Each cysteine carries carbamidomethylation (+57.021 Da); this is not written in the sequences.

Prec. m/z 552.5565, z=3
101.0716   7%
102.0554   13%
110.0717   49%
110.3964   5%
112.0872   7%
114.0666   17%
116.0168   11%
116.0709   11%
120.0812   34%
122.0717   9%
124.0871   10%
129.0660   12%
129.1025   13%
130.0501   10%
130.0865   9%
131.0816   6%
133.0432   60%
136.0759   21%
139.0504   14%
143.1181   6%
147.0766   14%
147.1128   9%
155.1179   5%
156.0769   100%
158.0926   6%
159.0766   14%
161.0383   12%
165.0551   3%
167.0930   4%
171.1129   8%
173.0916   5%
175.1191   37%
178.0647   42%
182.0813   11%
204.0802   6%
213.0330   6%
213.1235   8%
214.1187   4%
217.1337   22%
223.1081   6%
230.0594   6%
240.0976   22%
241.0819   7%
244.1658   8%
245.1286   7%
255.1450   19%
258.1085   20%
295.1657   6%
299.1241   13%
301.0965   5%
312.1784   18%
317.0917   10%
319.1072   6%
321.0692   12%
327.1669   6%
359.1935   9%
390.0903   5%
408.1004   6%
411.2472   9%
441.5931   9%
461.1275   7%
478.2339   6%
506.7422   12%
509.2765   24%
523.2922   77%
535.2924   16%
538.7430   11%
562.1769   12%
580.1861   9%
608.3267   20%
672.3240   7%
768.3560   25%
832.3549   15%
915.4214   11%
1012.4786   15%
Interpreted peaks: 110.0717 (immonium H); 112.0872 (immonium R-NH3); 120.0812 (immonium F); 133.0432 (a1); 158.0926 (y1-NH3); 175.1191 (y1); 301.0965 (CSA-H2O internal); 312.1784 (y2); 319.1072 (CSA internal); 321.0692 (b2); 390.0903 (b3-H2O); 408.1004 (b3); 411.2472 (y3); 461.1275 (b4-H2O); 506.7422 (y8-CH4SO^2+); 538.7430 (y8^2+); 562.1769 (b5-H2O); 580.1861 (b5); 608.3267 (y5-CH4SO); 672.3240 (y5); 768.3560 (y6-CH4SO); 832.3549 (y6); 915.4214 (y7-CH4SO); 1012.4786 (y8-CH4SO)
Peptide call: CCSATPFCNM[+15.9949]VHR
Confidence: 99%
Theoretical neutral mass: 1654.6473 Da | Error: +0.2 ppm | Share of listed intensity explained: 36% | Bond coverage: 8 of 12 | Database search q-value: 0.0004 | Observed mass: 1654.648 Da | Residues the ladder does not order: A4-T5, P6-F7, N9-M10

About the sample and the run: Species of origin: Rattus norvegicus. Recorded for this sample: method: nanoLC-MS/MS, data-dependent acquisition, label-free. Proteolytic enzyme: trypsin.